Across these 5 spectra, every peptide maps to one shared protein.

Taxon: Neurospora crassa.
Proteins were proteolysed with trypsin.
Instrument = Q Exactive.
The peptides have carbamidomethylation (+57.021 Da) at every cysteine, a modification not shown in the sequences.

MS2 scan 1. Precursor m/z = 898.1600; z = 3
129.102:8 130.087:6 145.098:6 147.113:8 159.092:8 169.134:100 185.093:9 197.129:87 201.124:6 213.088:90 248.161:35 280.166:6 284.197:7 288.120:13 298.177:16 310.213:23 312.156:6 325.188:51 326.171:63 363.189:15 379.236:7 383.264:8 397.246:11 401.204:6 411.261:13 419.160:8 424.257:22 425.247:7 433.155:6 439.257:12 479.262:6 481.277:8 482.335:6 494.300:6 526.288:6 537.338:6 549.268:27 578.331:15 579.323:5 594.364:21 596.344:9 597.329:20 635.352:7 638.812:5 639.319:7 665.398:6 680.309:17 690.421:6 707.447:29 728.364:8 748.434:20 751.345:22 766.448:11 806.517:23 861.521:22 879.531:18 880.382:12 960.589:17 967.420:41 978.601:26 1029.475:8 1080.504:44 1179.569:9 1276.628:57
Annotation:
ion	m/z
internal PDL	326.171
y_11	1276.628
internal PVQ	325.188
y_9	1080.504
y_8	967.420
y_2	248.161
y_4	549.268
b_10	978.601
internal LVP	310.213
b_9-H2O	861.521
internal PVQV	424.257
y_6	751.345
internal PVQVGL	594.364
b_8-H2O	748.434
internal PVISEA	597.329
b_9	879.531
y_5	680.309
b_10-H2O	960.589
y_3	363.189
b_6-H2O	578.331
internal SEA	288.120
y_7	880.382
internal PDLI	439.257
internal PVIS	397.246
b_8	766.448
b_6	596.344
y_10	1179.569
immonium W	159.092
internal VGLL	383.264
y_1	147.113
internal PVQVG	481.277
internal SEAM	419.160
y_1-H2O	129.102
b_7-H2O	635.352
internal GLL	284.197
y_11(2+) iso1	639.319
b_5-H2O	479.262
y_1-NH3	130.087
internal ISEA	401.204
internal PVISE	526.288
internal MWD	433.155
internal VPD	312.156
a_2	145.098
y_11(2+)	638.812
Possible sequences:
#1 TAPVQVGLLVPDLIPVISEAMWDTK, high

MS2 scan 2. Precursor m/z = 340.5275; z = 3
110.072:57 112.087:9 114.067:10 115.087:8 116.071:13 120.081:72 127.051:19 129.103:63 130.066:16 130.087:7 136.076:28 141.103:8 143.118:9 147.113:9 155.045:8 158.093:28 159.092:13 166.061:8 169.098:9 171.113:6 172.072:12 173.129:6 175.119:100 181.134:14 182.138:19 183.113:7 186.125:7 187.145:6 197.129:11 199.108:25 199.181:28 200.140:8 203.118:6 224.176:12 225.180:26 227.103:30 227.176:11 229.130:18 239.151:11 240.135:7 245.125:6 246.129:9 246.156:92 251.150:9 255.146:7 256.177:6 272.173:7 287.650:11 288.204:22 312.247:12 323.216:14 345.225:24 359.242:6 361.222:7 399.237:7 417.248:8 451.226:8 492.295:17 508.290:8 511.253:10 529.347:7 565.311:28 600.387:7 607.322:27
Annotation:
ion	m/z
y_1	175.119
y_2	246.156
immonium F	120.081
y_1-NH3	158.093
y_5	607.322
y_3	345.225
y_2-NH3	229.130
y_4	492.295
b_2	172.072
b_5-NH3	511.253
immonium R-NH3	112.087
b_2-NH3	155.045
Possible sequences:
#1 GNLKDFVAR, high

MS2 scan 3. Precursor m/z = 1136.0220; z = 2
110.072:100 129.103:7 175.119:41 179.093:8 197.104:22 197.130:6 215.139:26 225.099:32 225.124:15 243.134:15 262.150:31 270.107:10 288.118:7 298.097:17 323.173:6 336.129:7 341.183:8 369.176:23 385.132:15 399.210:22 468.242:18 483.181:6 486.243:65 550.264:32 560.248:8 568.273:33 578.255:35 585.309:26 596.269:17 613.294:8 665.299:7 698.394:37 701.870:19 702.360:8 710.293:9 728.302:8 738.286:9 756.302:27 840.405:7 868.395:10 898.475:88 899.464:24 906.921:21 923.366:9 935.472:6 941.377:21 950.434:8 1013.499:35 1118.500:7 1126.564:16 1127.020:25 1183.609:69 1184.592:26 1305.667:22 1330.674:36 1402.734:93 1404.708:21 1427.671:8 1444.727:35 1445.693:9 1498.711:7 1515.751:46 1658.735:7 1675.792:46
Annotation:
ion	m/z
immonium H	110.072
y_8	898.475
y_11	1183.609
y_4	486.243
y_14	1515.751
y_15	1675.792
y_1	175.119
y_6	698.394
y_12	1330.674
b_5-H2O	578.255
y_9	1013.499
y_13	1444.727
a_5	568.273
internal SH	225.099
y_2	262.150
b_6	756.302
y_5	585.309
a_2	215.139
precursor-H2O(2+)	1127.020
internal SH-CO	197.104
y_3	399.210
y_16(2+)	906.921
b_8	941.377
b_5	596.269
internal HC	298.097
internal SHC	385.132
b_2	243.134
b_2-H2O	225.124
b_8-H2O	923.366
b_6-H2O	738.286
y_13-NH3	1427.671
a_6	728.302
y_17(2+)	950.434
y_15-NH3	1658.735
y_14-NH3	1498.711
Possible sequences:
#1 EIESHCANFGLDAELVSHSR, high

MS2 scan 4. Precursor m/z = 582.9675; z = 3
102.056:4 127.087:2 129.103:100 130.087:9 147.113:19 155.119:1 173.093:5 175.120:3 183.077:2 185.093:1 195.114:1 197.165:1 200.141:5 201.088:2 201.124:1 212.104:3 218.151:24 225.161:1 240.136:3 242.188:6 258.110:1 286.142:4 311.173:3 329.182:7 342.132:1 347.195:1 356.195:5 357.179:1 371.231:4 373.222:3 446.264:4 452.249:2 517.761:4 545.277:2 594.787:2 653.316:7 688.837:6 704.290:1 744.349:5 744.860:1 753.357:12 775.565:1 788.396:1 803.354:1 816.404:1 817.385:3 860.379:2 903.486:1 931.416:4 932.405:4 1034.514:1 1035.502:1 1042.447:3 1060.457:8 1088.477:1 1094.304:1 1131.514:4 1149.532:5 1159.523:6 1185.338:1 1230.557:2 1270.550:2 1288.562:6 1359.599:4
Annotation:
ion	m/z
y_1-H2O	129.103
y_2	218.151
y_1	147.113
y_14(2+)	753.357
y_1-NH3	130.087
y_3-H2O	329.182
y_12(2+)	653.316
b_2	242.188
y_13(2+)	688.837
y_2-H2O	200.141
y_10	1149.532
y_14-H2O(2+)	744.349
y_10-H2O	1131.514
y_4	446.264
immonium E	102.056
b_3	371.231
y_9(2+)	517.761
y_15(3+)	545.277
internal EAGV	357.179
y_9	1034.514
y_2-NH3	201.124
internal EAG	258.110
y_3	347.195
b_2-NH3	225.161
Possible sequences:
#1 LKEAGVDTSREDVEAK, high

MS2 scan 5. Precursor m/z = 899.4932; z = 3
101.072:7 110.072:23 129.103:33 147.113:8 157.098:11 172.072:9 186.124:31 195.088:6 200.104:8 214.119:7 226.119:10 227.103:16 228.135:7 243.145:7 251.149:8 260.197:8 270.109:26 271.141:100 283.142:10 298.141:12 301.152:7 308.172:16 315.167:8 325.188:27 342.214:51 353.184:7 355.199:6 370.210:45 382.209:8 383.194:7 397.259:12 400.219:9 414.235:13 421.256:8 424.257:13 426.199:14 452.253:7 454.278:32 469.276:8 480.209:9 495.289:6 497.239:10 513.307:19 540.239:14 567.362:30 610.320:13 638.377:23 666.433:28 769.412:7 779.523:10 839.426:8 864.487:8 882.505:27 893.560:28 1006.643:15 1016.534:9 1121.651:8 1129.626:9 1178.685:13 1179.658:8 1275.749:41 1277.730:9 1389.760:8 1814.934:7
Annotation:
ion	m/z
b_3	271.141
a_4	342.214
b_4	370.210
y_12	1275.749
a_2	129.103
y_4	454.278
internal GK	186.124
y_5	567.362
y_6	666.433
y_8	893.560
b_9	882.505
internal PGD	270.109
immonium H	110.072
y_12(2+)	638.377
internal LGH	308.172
internal PE	227.103
y_9	1006.643
internal PEAQ	426.199
internal PEAQN	540.239
internal PGDINI	610.320
y_11	1178.685
internal DGKI	414.235
y_3	397.259
internal PEA	298.141
b_2	157.098
y_7	779.523
internal PGDIN	497.239
internal GN	172.072
internal VDGK	400.219
internal HL	251.149
y_10	1121.651
y_2	260.197
b_12	1179.658
b_5	469.276
y_1	147.113
internal LGHL	421.256
internal AQ	200.104
b_9-H2O	864.487
a_3	243.145
internal DGK	301.152
b_4-NH3	353.184
internal NV	214.119
b_8	769.412
b_5-NH3	452.253
immonium Q	101.072
internal PGDI	383.194
internal IN	228.135
internal GH	195.088
Possible sequences:
#1 VGNVVDGKIPEAQNPGDINIVLGHLK, high

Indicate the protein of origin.
Elongation factor 3 (NCU07922, Q7S9Z6).

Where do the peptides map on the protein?
TAPVQVGLLVPDLIPVISEAMWDTK (165-189), VGNVVDGKIPEAQNPGDINIVLGHLK (326-351), LKEAGVDTSREDVEAK (523-538), GNLKDFVAR (635-643), EIESHCANFGLDAELVSHSR (886-905).

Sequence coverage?
Sequence coverage: 96/1056 residues, 9%.